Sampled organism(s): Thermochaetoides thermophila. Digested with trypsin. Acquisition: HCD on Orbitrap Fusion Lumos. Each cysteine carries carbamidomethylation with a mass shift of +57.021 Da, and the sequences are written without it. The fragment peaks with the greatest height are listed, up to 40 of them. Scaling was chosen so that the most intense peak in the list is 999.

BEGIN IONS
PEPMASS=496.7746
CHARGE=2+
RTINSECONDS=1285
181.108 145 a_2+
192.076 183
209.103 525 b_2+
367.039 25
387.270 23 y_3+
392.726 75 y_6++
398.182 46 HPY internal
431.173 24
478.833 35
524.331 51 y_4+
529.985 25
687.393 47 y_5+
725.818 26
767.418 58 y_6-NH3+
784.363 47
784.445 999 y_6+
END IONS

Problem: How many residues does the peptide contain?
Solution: Length: 8 residues.

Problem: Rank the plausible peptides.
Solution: AHPYHVIR
Estimated confidence: 99%

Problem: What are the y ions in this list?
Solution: y3, y4, y5 and y6.

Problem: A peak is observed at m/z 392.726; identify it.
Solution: The peak at m/z 392.726 is assigned to y_6++, which represents the last 6 residues (PYHVIR), charge 2+.

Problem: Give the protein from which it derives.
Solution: 60S ribosomal protein L10-like protein (CTHT_0063830, G0SEI1, Chaetomium thermophilum), residues 91 to 98.